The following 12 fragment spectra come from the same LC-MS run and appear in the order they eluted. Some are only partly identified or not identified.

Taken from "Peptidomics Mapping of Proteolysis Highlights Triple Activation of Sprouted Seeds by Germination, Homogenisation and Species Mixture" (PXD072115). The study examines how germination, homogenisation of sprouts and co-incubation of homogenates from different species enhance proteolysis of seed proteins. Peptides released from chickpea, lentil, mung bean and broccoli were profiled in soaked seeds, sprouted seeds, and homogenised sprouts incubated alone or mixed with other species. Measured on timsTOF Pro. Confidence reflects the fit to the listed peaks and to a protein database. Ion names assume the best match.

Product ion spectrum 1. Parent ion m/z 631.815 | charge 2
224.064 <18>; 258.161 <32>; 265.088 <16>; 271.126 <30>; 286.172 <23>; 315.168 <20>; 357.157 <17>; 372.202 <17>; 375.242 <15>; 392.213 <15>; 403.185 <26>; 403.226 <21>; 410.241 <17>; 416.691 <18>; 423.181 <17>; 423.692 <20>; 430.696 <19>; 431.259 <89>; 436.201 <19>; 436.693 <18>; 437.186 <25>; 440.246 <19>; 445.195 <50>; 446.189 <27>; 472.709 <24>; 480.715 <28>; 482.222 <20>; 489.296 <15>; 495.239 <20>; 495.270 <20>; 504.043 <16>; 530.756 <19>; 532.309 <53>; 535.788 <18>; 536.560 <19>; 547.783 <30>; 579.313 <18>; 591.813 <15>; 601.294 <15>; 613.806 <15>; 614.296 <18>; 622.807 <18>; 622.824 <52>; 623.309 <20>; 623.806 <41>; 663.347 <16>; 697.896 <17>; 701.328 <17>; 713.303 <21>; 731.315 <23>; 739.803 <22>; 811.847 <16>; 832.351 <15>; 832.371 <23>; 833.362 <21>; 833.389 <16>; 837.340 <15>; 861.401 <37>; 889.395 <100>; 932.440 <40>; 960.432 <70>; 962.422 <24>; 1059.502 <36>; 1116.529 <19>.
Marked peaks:
- y5, 431.259
- y6, 532.309
- y7, 663.347
- b3, 372.202
- b8, 731.315
- b9, 832.371
- b9++, 416.691
- b10, 889.395
- b10++, 445.195
- b11, 960.432
- b11++, 480.715
- b12, 1059.502
- b13, 1116.529
- y3-NH3, 286.172
- b8-H2O, 713.303
- b8-H2O++, 357.157
- b10-H2O++, 436.201
- b10-NH3++, 436.693
- a10, 861.401
- a11, 932.440
- precursor-H2O++, 622.807
- precursor-NH3++, 623.309
Call: NTRGGGGMTGAVGK
Certainty: 0.99
Modifications: none | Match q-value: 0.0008

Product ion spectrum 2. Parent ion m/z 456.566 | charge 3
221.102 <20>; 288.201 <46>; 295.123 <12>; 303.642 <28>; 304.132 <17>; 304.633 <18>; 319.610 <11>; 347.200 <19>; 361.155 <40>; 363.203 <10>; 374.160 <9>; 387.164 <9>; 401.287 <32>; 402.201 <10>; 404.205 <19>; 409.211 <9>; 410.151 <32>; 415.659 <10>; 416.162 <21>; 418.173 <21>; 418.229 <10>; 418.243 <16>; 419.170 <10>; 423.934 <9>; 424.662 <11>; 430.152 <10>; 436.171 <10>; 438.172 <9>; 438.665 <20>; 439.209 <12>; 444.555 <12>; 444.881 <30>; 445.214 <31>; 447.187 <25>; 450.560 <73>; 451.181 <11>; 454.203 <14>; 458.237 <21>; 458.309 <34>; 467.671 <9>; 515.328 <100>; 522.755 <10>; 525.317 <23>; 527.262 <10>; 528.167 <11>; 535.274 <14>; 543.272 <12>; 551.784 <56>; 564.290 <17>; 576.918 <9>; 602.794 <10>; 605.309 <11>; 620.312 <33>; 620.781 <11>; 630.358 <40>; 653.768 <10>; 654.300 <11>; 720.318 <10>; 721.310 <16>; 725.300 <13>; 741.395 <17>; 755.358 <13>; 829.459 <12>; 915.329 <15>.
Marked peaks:
- y2, 288.201
- y3, 401.287
- y4, 458.309
- y5, 515.328
- y6, 630.358
- y10++, 551.784
- y11++, 620.312
- y10-NH3++, 543.272
- b5-H2O++, 303.642
- b5-NH3++, 304.132
- b6-H2O, 720.318
- b6-NH3++, 361.155
- b7-H2O++, 418.173
- precursor-H2O+++, 450.560
Call: QHRSDNDGGIIR
Certainty: 0.99
Modifications: none | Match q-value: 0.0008

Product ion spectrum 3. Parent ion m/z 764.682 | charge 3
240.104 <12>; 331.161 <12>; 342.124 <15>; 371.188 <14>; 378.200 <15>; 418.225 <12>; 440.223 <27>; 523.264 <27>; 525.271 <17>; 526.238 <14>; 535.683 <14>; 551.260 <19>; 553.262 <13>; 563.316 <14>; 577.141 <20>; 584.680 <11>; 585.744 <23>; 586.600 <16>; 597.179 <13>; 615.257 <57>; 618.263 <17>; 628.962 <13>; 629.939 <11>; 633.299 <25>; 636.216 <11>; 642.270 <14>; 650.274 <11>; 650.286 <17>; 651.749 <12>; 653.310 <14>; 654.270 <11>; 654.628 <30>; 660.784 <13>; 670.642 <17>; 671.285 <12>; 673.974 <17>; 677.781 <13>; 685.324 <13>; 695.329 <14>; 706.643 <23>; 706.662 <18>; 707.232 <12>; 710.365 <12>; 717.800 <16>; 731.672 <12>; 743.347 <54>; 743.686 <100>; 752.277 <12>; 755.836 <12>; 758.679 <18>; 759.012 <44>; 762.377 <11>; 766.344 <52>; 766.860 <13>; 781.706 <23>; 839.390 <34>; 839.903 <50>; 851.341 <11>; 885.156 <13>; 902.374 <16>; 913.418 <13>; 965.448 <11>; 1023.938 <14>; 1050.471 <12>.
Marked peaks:
- y14++, 839.390
- y18+++, 706.662
- b4, 331.161
- b6, 615.257
- b11++, 585.744
- b12++, 650.274
- b18++, 1023.938
- y9-NH3++, 553.262
- y18-H2O++, 1050.471
- b6-CH4SO, 551.260
- precursor-CH4SO+++, 743.347
- precursor-H2O+++, 758.679
- precursor-NH3+++, 759.012
- precursor-CH4SO+++ isotope, 743.686
Call: SSVGHM[+15.9949]PSNQEESRDFQNVK
Certainty: 0.55

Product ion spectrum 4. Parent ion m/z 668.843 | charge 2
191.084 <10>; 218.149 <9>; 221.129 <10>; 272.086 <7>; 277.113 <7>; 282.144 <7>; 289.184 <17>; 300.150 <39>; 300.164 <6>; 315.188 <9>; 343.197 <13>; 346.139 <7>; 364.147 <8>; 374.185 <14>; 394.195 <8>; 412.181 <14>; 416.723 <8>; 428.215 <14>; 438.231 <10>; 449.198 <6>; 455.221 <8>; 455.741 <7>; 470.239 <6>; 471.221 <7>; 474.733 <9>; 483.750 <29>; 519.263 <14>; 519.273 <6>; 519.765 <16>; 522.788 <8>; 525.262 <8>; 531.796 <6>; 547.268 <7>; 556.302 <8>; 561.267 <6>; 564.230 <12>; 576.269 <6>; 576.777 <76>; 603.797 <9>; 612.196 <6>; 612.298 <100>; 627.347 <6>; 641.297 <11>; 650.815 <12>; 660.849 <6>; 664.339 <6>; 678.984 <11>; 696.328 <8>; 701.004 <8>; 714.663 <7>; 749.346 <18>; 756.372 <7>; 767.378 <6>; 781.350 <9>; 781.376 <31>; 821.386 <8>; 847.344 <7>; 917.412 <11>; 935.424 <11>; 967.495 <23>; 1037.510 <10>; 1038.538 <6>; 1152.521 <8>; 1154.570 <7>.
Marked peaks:
- y2, 218.149
- y3, 289.184
- y7, 781.376
- y9++, 483.750
- y10, 1037.510
- y10++, 519.263
- y11++, 576.777
- y12++, 612.298
- b3, 300.150
- b5, 428.215
- b6, 556.302
- y9-H2O++, 474.733
- y12-NH3++, 603.797
- b3-H2O, 282.144
- int DTF-H2O, 346.139
- int DTF, 364.147
- int TFEA, 449.198
- y10++ isotope, 519.765
Call: IADAGKDTFEAAK
Certainty: 0.99
Modifications: none | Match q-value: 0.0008

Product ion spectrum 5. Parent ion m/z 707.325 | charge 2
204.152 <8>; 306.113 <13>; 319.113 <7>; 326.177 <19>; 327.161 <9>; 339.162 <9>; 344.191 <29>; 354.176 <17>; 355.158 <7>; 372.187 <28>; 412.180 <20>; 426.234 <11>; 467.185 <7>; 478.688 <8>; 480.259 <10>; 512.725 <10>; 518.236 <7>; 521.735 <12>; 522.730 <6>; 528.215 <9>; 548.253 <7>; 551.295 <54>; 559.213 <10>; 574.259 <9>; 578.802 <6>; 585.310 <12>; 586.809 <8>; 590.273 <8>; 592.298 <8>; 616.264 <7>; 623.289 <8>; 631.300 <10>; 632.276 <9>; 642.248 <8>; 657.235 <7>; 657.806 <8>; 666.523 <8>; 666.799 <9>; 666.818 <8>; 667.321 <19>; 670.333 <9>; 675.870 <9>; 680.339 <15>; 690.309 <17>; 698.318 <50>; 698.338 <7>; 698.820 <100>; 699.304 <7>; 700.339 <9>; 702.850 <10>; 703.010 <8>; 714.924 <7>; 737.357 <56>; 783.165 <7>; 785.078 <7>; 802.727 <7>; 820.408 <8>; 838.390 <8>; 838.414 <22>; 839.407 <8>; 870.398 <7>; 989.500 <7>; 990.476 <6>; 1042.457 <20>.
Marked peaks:
- y4, 480.259
- y5, 551.295
- y6, 680.339
- y7, 737.357
- y8, 838.414
- y10, 1042.457
- y10++, 521.735
- b4, 372.187
- b12++, 574.259
- y8-H2O, 820.408
- y10-H2O++, 512.725
- b4-H2O, 354.176
- b4-NH3, 355.158
- b5-NH3, 412.180
- b6-NH3, 559.213
- b10-CH4SO, 870.398
- b13-NH3++, 616.264
- a4, 344.191
- precursor-H2O++, 698.318
- precursor-NH3++, 698.820
- int GM[+15.9949]T, 306.113
Call: QSGVGM[+15.9949]TGEAGRTF
Certainty: 0.99
Modifications: oxidation on M6 | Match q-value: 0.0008

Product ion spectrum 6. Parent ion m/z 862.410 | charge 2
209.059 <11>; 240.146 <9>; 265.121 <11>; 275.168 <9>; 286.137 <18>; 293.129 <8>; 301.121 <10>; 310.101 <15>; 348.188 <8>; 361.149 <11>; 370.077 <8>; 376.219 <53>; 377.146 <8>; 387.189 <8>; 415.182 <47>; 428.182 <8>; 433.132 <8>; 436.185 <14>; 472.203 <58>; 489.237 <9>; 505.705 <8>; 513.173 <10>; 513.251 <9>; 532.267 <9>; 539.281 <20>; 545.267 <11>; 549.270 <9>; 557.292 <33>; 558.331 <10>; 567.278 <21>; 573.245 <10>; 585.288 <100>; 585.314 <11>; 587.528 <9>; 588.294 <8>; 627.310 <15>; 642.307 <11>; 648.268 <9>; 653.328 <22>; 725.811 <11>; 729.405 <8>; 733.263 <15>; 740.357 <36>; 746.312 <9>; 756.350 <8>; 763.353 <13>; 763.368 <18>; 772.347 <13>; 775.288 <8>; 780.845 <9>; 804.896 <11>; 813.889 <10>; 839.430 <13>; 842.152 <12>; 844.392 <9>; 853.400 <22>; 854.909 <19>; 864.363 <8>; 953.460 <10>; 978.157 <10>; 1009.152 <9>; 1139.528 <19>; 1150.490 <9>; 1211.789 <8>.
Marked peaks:
- y2, 275.168
- y3, 376.219
- y4, 539.281
- y5, 653.328
- y6, 740.357
- y7, 839.430
- y8, 953.460
- y10, 1139.528
- y14++, 763.353
- y15++, 813.889
- b3, 286.137
- b4, 415.182
- b5, 472.203
- b6, 585.288
- b7, 642.307
- b6-H2O, 567.278
- a4, 387.189
- a6, 557.292
- precursor-H2O++, 853.400
Call: PTSEGIGENVSNYTQK
Certainty: 0.99
Modifications: none | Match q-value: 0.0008

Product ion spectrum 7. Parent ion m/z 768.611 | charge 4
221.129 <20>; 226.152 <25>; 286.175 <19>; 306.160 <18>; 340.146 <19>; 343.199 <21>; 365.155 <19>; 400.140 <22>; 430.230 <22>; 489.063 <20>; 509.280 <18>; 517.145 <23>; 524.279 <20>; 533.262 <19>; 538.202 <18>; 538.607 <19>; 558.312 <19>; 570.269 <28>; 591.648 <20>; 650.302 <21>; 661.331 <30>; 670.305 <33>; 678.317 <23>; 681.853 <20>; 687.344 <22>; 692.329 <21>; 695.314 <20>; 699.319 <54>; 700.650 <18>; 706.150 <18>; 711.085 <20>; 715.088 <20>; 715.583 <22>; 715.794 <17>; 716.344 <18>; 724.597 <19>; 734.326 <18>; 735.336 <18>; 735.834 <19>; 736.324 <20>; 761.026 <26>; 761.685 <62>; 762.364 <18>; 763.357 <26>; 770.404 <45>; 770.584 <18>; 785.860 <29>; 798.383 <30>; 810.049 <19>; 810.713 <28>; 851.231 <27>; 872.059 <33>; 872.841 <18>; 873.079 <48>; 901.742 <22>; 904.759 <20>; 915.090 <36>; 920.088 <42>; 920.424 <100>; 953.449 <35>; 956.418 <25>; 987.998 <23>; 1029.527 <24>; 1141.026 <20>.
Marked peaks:
- y5, 533.262
- y6, 661.331
- y7, 798.383
- y13++, 678.317
- y14++, 735.336
- y15++, 785.860
- y20+++, 699.319
- y22++, 1141.026
- y22+++, 761.026
- y23+++, 810.049
- y24+++, 872.059
- y26+++, 920.088
- y27++++, 715.088
- a3, 286.175
- int VVGS, 343.199
- y14++ isotope, 735.834
- y26+++ isotope, 920.424
Call: DVVGSWFGKPGENQTNQGSGEVHQTAGER
Certainty: 0.90
Modifications: none | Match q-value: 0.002

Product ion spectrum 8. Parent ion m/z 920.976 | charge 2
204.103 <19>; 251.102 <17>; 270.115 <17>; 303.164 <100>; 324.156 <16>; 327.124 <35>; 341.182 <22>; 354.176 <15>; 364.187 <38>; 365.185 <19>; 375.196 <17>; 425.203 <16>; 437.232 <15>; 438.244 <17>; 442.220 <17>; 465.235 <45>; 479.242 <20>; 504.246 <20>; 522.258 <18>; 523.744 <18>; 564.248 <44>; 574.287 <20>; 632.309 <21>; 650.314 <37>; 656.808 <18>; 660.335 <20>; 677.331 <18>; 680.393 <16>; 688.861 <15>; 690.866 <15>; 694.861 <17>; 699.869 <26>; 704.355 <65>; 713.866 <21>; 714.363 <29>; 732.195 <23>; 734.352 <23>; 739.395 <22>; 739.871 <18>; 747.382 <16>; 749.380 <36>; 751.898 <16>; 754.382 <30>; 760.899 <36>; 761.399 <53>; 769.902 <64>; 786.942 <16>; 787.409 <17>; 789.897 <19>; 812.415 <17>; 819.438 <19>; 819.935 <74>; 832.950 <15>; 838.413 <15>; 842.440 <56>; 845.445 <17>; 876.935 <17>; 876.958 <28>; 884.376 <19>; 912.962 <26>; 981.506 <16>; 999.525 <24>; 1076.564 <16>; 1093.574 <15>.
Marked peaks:
- y3, 303.164
- y9, 842.440
- y14++, 688.861
- y15++, 739.395
- b2, 251.102
- b3, 364.187
- b4, 465.235
- b5, 522.258
- b6, 650.314
- b7, 749.380
- b9, 999.525
- b15++, 769.902
- b16++, 819.438
- y16-H2O++, 786.942
- y16-NH3++, 787.409
- b5-H2O, 504.246
- b6-H2O, 632.309
- b8-NH3, 845.445
- b9-H2O, 981.506
- b14-H2O++, 704.355
- b15-H2O++, 760.899
- b15-NH3++, 761.399
Call: SYITGQVLHPNGGTIVNA
Certainty: 0.99
Modifications: none | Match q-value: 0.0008

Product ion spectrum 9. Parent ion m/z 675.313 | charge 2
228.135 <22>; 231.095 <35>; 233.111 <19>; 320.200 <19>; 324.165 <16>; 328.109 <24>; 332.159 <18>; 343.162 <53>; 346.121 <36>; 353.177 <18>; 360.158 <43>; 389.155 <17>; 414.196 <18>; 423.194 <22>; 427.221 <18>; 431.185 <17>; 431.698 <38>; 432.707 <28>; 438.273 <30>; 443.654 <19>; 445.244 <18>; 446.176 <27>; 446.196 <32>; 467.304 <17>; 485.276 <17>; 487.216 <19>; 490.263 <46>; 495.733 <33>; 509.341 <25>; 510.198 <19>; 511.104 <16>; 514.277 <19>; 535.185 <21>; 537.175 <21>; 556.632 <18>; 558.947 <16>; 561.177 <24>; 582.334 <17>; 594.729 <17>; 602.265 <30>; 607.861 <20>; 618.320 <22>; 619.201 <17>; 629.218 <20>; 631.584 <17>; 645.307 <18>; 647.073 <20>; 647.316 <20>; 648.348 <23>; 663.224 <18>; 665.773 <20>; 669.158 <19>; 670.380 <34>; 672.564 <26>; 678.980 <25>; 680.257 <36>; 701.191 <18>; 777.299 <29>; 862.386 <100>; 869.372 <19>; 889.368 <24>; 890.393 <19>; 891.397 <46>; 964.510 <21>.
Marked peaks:
- y2, 233.111
- y6, 670.380
- b3, 346.121
- b6, 680.257
- b7, 777.299
- b8, 890.393
- y3-H2O, 343.162
- b3-H2O, 328.109
- b6-NH3, 663.224
Call: TDEYGNPIVQVD
Certainty: 0.80

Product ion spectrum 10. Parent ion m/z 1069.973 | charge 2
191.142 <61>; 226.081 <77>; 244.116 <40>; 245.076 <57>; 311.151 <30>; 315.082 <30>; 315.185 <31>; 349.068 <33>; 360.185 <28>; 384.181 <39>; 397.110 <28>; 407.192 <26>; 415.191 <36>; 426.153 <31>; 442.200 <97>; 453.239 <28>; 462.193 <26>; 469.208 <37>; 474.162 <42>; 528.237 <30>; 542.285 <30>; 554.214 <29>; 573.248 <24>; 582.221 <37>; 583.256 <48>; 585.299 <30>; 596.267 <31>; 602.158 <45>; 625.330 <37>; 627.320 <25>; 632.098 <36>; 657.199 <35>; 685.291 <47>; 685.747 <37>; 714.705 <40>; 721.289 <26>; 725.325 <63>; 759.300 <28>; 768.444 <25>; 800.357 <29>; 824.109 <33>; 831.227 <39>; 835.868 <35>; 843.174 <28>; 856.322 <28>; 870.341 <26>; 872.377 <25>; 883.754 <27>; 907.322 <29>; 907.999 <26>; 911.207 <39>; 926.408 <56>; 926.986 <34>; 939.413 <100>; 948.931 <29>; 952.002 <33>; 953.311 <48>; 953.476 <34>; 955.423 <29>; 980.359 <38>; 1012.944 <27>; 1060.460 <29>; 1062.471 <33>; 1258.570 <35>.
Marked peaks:
- y4, 596.267
- y8, 939.413
- y17++, 948.931
- y18++, 1012.944
- b4, 442.200
- b6, 685.291
- b2-NH3, 226.081
- b5-NH3, 554.214
- b8-NH3, 870.341
Call: NQAQENAMEAISGAQERYE
Certainty: 0.70

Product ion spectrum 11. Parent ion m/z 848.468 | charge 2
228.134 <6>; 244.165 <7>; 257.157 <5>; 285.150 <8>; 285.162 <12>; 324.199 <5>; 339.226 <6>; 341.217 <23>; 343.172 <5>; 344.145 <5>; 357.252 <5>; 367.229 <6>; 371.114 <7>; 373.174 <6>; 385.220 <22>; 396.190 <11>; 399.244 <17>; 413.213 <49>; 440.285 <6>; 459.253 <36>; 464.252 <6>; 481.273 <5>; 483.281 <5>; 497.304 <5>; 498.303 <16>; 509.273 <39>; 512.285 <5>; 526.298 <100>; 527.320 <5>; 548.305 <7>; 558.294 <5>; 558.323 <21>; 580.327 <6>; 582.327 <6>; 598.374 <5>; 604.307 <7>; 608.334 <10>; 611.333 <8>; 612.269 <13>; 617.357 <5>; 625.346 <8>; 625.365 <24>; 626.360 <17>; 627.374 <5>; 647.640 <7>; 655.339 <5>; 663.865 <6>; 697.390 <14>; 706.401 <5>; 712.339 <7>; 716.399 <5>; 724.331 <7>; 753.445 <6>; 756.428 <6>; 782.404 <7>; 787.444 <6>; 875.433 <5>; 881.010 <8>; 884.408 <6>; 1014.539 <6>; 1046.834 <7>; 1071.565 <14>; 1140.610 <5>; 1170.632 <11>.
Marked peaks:
- y2, 244.165
- y4, 459.253
- y5, 558.323
- y9, 1014.539
- y10, 1071.565
- y11, 1170.632
- b4, 413.213
- b5, 526.298
- b6, 625.365
- y13-H2O++, 697.390
- b4-NH3, 396.190
- b5-NH3, 509.273
- b6-NH3, 608.334
- a3, 257.157
- a4, 385.220
- a5, 498.303
- int VQ, 228.134
- int VQI, 341.217
- int DDL, 344.145
- int VQIV, 440.285
Call: ANVQIVGDDLLVTNPK
Certainty: 0.99
Modifications: none | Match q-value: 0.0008

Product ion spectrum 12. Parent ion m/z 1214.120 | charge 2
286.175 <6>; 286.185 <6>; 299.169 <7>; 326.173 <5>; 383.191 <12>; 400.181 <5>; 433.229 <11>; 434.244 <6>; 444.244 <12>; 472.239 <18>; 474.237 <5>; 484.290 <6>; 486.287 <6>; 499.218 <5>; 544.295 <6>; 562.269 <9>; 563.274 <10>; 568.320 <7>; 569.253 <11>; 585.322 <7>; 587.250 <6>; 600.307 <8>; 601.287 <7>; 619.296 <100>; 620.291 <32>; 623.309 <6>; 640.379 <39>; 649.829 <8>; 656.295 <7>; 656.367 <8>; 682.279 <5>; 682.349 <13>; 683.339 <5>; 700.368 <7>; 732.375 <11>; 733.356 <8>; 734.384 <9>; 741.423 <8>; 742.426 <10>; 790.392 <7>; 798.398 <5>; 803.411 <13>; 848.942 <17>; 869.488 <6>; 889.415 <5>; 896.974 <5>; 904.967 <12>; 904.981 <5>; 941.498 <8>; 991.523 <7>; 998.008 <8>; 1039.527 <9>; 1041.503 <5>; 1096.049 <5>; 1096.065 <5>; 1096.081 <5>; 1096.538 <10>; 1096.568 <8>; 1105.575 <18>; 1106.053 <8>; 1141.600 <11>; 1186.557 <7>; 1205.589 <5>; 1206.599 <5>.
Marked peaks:
- y4, 433.229
- y5, 562.269
- y6, 619.296
- y7, 732.375
- y8, 803.411
- b4, 484.290
- b6, 640.379
- b7, 741.423
- b8, 869.488
- b18++, 904.981
- b20++, 998.008
- y6-H2O, 601.287
- y22-H2O++, 1106.053
- b21-H2O++, 1039.527
- b22-H2O++, 1096.065
- b22-NH3++, 1096.568
- precursor-NH3++, 1205.589
- int TIA, 286.175
Call: VVERGVTQEGQGGVLDAIGETIAE
Certainty: 0.90
Modifications: none | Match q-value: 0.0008